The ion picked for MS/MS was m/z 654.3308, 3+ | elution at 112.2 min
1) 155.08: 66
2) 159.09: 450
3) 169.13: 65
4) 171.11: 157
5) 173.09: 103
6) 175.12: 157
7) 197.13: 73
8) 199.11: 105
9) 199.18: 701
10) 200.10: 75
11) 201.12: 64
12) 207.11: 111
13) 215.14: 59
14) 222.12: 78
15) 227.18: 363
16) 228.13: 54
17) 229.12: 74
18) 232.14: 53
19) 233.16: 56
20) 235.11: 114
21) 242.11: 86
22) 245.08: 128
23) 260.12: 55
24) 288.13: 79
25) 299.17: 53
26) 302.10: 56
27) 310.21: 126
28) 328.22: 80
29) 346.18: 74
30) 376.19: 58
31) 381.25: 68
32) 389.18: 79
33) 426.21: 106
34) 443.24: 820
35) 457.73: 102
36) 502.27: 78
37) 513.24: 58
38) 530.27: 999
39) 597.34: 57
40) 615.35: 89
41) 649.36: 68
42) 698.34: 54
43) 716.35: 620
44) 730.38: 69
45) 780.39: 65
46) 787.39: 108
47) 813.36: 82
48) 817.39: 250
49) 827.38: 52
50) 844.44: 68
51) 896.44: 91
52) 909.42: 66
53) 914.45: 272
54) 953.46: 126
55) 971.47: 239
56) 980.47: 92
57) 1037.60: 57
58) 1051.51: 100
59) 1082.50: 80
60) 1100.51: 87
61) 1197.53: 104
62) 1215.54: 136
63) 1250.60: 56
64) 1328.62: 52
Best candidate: LLTASFLDEGPTWSPNGR
Confidence: 0.99
Could also be: none
Monoisotopic mass: 1959.9690 Da; Mass error: +0.8 ppm; Share of listed intensity explained: 85%; Backbone bonds with an ion: 14 of 17; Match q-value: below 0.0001; Protein's organism: Ruegeria pomeroyi; Observed mass: 1959.971 Da
What each peak is:
155.08  internal-GP
159.09  immonium W
171.11  internal-PT-28
173.09  internal-TA
175.12  y1
197.13  internal-LT-18
199.11  internal-PT
199.18  a2
201.12  internal-LD-28
207.11  internal-SF-28
215.14  internal-LT
222.12  y4^2
227.18  b2
229.12  internal-LD
232.14  y2
235.11  internal-SF
242.11  internal-TAS-18
245.08  internal-DE
260.12  internal-TAS
288.13  internal-TW
302.10  internal-DEG
310.21  b3-18
328.22  b3
346.18  y3
376.19  internal-FLD
381.25  b4-18
426.21  y4-17
443.24  y4
457.73  y8^2
513.24  y5-17
530.27  y5
615.35  b6-18
698.34  y6-18
716.35  y6
817.39  y7
896.44  y8-18
914.45  y8
953.46  y9-18
971.47  y9
1082.50  y10-18
1100.51  y10
1197.53  y11-18
1215.54  y11
1328.62  y12
Likely also present: LLQKPELTNLLVAQAAEMTGDTKK/4 at m/z 653.86, with y7 780.39, y9 980.47, b9 1037.60, y10 1051.51, y12 1250.60

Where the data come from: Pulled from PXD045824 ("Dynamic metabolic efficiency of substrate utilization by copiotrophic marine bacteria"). Species in the dataset: Alteromonas macleodii and Ruegeria pomeroyi DSS-3. Digestion of the proteins employed trypsin. Instrument for these spectra: Orbitrap Fusion.